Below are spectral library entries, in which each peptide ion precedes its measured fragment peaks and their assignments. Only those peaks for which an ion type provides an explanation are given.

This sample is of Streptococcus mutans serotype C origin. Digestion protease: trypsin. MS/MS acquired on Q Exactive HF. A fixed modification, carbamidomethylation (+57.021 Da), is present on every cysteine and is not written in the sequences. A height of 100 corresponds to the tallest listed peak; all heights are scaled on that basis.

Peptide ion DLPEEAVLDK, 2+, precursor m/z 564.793
84.081 (rel. 10) [imm(K-NH3)] / 86.097 (rel. 39) [imm(L/I)] / 88.040 (rel. 2) [a1] / 102.055 (rel. 2) [imm(E)] / 129.102 (rel. 12) [y1-H2O] /
130.086 (rel. 9) [y1-NH3] / 147.113 (rel. 17) [y1] / 171.112 (rel. 2) [int. AV] / 199.108 (rel. 22) [int. PE-CO] / 201.123 (rel. 100) [a2] /
227.102 (rel. 25) [int. PE] / 229.118 (rel. 10) [b2] / 244.129 (rel. 3) [y2-H2O] / 245.111 (rel. 2) [y2-NH3] / 262.139 (rel. 16) [y2] /
282.145 (rel. 1) [int. EAV-H2O] / 300.156 (rel. 5) [int. EAV] / 312.118 (rel. 1) [int. EEA-H2O] / 328.188 (rel. 2) [int. VLD] / 330.131 (rel. 4) [int. EEA] /
356.145 (rel. 15) [int. PEE] / 357.209 (rel. 3) [y3-H2O] / 375.223 (rel. 16) [y3] / 413.239 (rel. 1) [int. EAVL] / 427.182 (rel. 24) [int. PEEA] /
429.197 (rel. 4) [int. EEAV] / 441.731 (rel. 4) [y8-H2O²⁺] / 450.737 (rel. 69) [y8²⁺] / 474.293 (rel. 8) [y4] / 526.250 (rel. 16) [int. PEEAV] /
545.330 (rel. 12) [y5] / 639.335 (rel. 6) [int. PEEAVL] / 655.294 (rel. 1) [b6] / 656.363 (rel. 5) [y6-H2O] / 674.371 (rel. 32) [y6] /
736.349 (rel. 1) [b7-H2O] / 754.363 (rel. 7) [b7] / 785.404 (rel. 5) [y7-H2O] / 803.414 (rel. 34) [y7] / 882.456 (rel. 1) [y8-H2O] /
900.466 (rel. 34) [y8]
Match confidence: 0.99

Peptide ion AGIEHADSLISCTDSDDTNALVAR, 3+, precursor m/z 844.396
175.071 (rel. 3) [int. DS-CO] / 175.119 (rel. 28) [y1] / 201.125 (rel. 3) [int. SL] / 203.067 (rel. 4) [int. DS] / 217.082 (rel. 8) [int. TD] /
220.076 (rel. 4) [int. SC-CO] / 229.128 (rel. 3) [y2-NH3] / 234.091 (rel. 4) [int. CT-CO] / 246.156 (rel. 47) [y2] / 248.070 (rel. 23) [int. SC] /
262.086 (rel. 4) [int. CT] / 286.102 (rel. 2) [int. TDS-H2O] / 304.112 (rel. 3) [int. TDS] / 345.224 (rel. 37) [y3] / 349.119 (rel. 3) [int. SCT] /
377.114 (rel. 3) [int. CTD] / 419.142 (rel. 3) [int. TDSD] / 447.722 (rel. 2) [b9²⁺] / 458.305 (rel. 26) [y4] / 464.145 (rel. 9) [int. SCTD] /
480.255 (rel. 4) [a5] / 508.250 (rel. 15) [b5] / 529.345 (rel. 30) [y5] / 551.295 (rel. 3) [a6] / 579.286 (rel. 21) [b6] /
626.360 (rel. 2) [y6-NH3] / 643.386 (rel. 28) [y6] / 694.317 (rel. 22) [b7] / 744.436 (rel. 47) [y7] / 753.357 (rel. 3) [a8] /
763.333 (rel. 23) [b8-H2O] / 781.349 (rel. 38) [b8] / 841.454 (rel. 3) [y8-H2O] / 859.463 (rel. 50) [y8] / 866.434 (rel. 20) [a9] /
876.420 (rel. 78) [b9-H2O] / 894.431 (rel. 100) [b9] / 974.486 (rel. 46) [y9] / 979.518 (rel. 9) [a10] / 989.509 (rel. 3) [b10-H2O] /
1007.516 (rel. 74) [b10] / 1043.502 (rel. 9) [y10-H2O] / 1061.520 (rel. 77) [y10] / 1076.539 (rel. 26) [b11-H2O] / 1094.552 (rel. 16) [b11] /
1158.535 (rel. 12) [y11-H2O] / 1159.516 (rel. 8) [y11-NH3] / 1176.548 (rel. 80) [y11] / 1260.575 (rel. 8) [y12-NH3] / 1277.599 (rel. 50) [y12] /
1437.615 (rel. 12) [y13] / 1506.640 (rel. 4) [y14-H2O] / 1524.661 (rel. 25) [y14]
Match confidence: 0.99

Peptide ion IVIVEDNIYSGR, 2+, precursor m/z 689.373
136.076 (rel. 18) [imm(Y)] / 175.119 (rel. 9) [y1] / 185.165 (rel. 100) [a2] / 213.160 (rel. 77) [b2] / 326.246 (rel. 21) [b3] /
709.362 (rel. 27) [y6] / 824.390 (rel. 26) [y7] / 953.428 (rel. 61) [y8] / 1052.496 (rel. 64) [y9] / 1165.587 (rel. 58) [y10]
Match confidence: 0.99